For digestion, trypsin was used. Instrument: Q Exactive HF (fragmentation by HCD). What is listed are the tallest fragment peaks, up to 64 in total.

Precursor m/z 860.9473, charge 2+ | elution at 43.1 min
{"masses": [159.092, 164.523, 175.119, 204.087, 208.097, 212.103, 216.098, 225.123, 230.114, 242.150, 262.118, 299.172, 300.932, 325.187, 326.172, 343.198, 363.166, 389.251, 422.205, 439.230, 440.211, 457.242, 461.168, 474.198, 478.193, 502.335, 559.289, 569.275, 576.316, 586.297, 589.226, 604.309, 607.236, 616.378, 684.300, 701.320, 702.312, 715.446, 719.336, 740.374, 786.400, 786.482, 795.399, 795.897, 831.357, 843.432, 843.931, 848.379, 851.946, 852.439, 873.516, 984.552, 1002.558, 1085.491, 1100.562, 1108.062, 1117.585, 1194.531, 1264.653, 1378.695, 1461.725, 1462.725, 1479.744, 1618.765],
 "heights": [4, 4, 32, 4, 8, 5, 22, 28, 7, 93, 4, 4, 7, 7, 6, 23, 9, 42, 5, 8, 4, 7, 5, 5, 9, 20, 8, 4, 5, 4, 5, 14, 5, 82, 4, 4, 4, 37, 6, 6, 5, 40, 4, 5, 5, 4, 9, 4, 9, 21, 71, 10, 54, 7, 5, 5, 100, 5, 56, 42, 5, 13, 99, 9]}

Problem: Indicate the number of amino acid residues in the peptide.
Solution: Length: 14 residues.

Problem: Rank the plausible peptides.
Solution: {"LQTNFDESAVNIK[+86.0368]R": 0.90}

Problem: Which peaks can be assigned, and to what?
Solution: 1117.59: y9+; 1479.74: y12+; 242.15: b2+; 616.38: y4+; 873.52: y7+; 1264.65: y10+; 1002.56: y8+; 1378.70: y11+; 389.25: y2+; 786.48: y6+; 715.45: y5+; 175.12: y1+; 225.12: b2-NH3+; 343.20: b3+; 216.10: internal TN; 852.44: prec-NH3++; 502.34: y3+; 604.31: b5+; 1462.73: y12-NH3+; 984.55: y8-H2O+; 851.95: prec-H2O++; 363.17: internal TNF; 478.19: internal TNFD; 439.23: b4-H2O+; 230.11: internal QT; 457.24: b4+; 325.19: b3-H2O+; 326.17: b3-NH3+; 719.34: b6+; 740.37: y12++; 795.90: y13-NH3++; 212.10: internal QT-H2O; 831.36: b7-NH3+; 1100.56: y9-NH3+; 1461.73: y12-H2O+; 576.32: a5+; 586.30: b5-H2O+; 848.38: b7+; 702.31: b6-NH3+; 262.12: internal NF; 701.32: b6-H2O+; 440.21: b4-NH3+; 795.40: y13-H2O++

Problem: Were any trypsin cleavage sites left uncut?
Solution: No, none.

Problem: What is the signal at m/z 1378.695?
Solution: m/z 1378.695, ion y11+, the last 11 residues (NFDESAVNIKR), charge 1+.

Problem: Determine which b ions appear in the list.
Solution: b2, b3, b4, b5, b6 and b7.